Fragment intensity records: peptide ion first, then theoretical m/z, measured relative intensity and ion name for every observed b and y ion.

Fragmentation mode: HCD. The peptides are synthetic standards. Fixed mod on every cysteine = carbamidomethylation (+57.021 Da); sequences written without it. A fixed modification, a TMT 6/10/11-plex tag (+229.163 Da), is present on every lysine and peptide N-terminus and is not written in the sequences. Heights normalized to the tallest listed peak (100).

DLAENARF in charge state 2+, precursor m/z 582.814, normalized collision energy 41
166.09 11 y1
322.19 9 y2
345.20 78 b1
393.22 11 y3
458.28 61 b2
500.27 11 b7(2+)
507.27 28 y4
529.32 95 b3
636.31 6 y5
658.36 100 b4
707.35 17 y6
772.40 65 b5
820.43 74 y7
843.44 27 b6

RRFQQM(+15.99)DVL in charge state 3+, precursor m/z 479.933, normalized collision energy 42
132.10 78 y1
231.17 7 y2
271.69 11 b2(2+)
345.22 15 b3(2+)
386.27 7 b1
409.25 100 b4(2+)
473.28 78 b5(2+)
546.80 11 b6(2+)
604.31 30 b7(2+)

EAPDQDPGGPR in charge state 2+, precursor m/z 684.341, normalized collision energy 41
175.12 2 y1
272.17 2 y2
329.19 1 y3
359.21 22 b1
430.25 17 b2
483.27 100 y5
642.33 11 b4
726.35 4 y7
770.39 3 b5
885.42 17 b6
938.43 2 y9
1009.47 2 y10

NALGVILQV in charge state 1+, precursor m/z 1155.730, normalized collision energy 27
246.14 1 y2
344.21 9 b1
415.25 17 b2
528.33 36 b3
585.36 22 b4
684.42 84 b5
741.49 1 y7
797.51 100 b6
812.52 2 y8
910.59 78 b7
1038.65 54 b8

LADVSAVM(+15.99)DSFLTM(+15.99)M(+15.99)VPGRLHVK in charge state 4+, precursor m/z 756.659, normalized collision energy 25
376.28 20 y1
518.33 40 y7(2+)
714.90 20 y10(2+)
715.42 40 b5
765.43 100 y11(2+)
786.46 60 b6
821.97 40 y12(2+)
885.52 40 b7
895.50 20 y13(2+)
996.53 40 y15(2+)
1070.05 20 y16(2+)

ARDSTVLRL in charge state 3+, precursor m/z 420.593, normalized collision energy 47
132.10 7 y1
229.16 48 b2(2+)
250.68 50 y4(2+)
286.67 44 b3(2+)
288.20 100 y2
301.21 50 b1
330.19 18 b4(2+)
380.71 35 b5(2+)
401.29 37 y3
430.25 14 b6(2+)
457.31 5 b2
480.29 2 y8(2+)
500.36 24 y4
572.34 3 b3
601.40 8 y5
688.44 10 y6
760.42 9 b5
803.46 4 y7
859.48 5 b6

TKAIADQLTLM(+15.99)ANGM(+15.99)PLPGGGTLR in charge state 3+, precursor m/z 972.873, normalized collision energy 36
175.12 10 y1
288.20 3 y2
329.19 4 y7(2+)
331.22 3 b1
344.74 1 b2(2+)
380.26 6 b3(2+)
436.80 12 b4(2+)
446.27 2 y4
472.32 8 b5(2+)
503.29 3 y5
529.83 97 b6(2+)
560.32 6 y6
593.86 79 b7(2+)
650.41 58 b8(2+)
657.37 89 y7
688.48 4 b2
700.93 75 b9(2+)
757.47 26 b10(2+)
759.51 8 b3
770.45 6 y8
830.99 24 b11(2+)
866.51 10 b12(2+)
867.50 100 y9
872.60 10 b4
923.53 8 b13(2+)
943.63 7 b5
952.04 11 b14(2+)
1014.54 3 y10
1025.56 2 b15(2+)
1058.66 30 b6
1071.56 10 y11
1185.60 9 y12
1186.72 19 b7
1256.64 11 y13
1299.80 18 b8
1371.75 2 b23(2+)
1400.85 11 b9
1403.68 3 y14
1513.94 5 b10
1660.97 2 b11
1730.89 2 y17